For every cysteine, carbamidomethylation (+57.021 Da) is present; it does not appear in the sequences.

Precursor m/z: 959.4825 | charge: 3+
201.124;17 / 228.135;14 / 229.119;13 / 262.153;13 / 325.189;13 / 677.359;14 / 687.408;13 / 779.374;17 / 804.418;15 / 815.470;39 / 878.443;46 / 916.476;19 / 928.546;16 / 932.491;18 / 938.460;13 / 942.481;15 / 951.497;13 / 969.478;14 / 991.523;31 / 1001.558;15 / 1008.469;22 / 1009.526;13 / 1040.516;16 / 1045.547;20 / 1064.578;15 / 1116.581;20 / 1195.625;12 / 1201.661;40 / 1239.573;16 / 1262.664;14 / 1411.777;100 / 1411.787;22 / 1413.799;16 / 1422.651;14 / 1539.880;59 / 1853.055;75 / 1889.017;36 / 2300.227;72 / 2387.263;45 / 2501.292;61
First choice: LDM(ox)NSGDFQEAIKPISDAIQAVQEIK
Match probability: 90%
PTMs: oxidation on M3; Error: -0.6 ppm; Matched intensity: 55%; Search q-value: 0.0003; Protein match: Adenylyl cyclase-associated protein (SMACR_01847, A0A8S9A8E0); Protein's organism: Sordaria macrospora; Neutral mass: 2875.426 Da; Stretches of unproven order: L1-D2, G6-D7, F8-Q9, E10-I12, P14-I15, S16-A18, A21-K26
Annotated peaks: 201.124 a2; 228.135 internal-VQ; 229.119 b2; 687.408 y6; 815.470 y7; 928.546 y8; 1064.578 y19++; 1201.661 y11; 1411.777 y13; 1539.880 y14; 1853.055 y17; 2300.227 y21; 2387.263 y22; 2501.292 y23

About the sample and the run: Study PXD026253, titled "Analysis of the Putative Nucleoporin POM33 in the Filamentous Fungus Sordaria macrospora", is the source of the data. The origin of the sample is Sordaria macrospora. Conditions of this sample: material: mycelium; medium: biomalt maize medium (BMM), liquid; time: 3 days growth; extract: anti-TagRFP-T pulldown, in-gel tryptic digest. Peptides were generated by digestion with trypsin. Source instrument: Q Exactive HF. Fragment m/z values are singly charged equivalents where a charge could be assigned, and as recorded otherwise.